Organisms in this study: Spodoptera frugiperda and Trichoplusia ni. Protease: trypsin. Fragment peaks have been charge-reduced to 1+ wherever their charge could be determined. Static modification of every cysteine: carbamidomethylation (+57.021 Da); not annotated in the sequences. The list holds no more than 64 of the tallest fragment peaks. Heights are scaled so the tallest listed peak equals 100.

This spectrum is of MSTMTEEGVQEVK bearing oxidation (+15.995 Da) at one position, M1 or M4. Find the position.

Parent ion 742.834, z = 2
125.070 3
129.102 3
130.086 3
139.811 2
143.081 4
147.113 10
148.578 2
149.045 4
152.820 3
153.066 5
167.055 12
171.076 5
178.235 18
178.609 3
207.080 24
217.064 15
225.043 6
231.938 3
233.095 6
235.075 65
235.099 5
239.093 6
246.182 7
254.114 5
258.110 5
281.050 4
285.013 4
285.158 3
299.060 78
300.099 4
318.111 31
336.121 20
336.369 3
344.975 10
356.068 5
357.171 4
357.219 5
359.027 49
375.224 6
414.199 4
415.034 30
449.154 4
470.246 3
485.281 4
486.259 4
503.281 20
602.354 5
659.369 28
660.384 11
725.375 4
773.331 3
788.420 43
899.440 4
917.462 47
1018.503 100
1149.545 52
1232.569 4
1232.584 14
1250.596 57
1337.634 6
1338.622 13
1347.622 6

The modified residue is M1: M(ox)STMTEEGVQEVK. Placement on M1 fits b2 at 235.075, y10 at 1149.545 and y11 at 1250.596; placement on M4 does not.

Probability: 99%
Peak assignments: 147.113 y1, 246.182 y2, 375.224 y3, 503.281 y4, 602.354 y5, 659.369 y6, 788.420 y7, 917.462 y8, 1018.503 y9, 1149.545 y10, 1250.596 y11, 1337.634 y12, 235.075 b2, 336.121 b3, 129.102 y1-H2O, 130.086 y1-NH3, 357.219 y3-H2O, 485.281 y4-H2O, 486.259 y4-NH3, 899.440 y8-H2O, 1232.584 y11-H2O, 171.076 b2-CH4SO, 217.064 b2-H2O, 318.111 b3-H2O, 449.154 b4-H2O, 207.080 a2, 233.095 internal TM, 258.110 internal QE, 285.158 internal GVQ, 414.199 internal EGVQ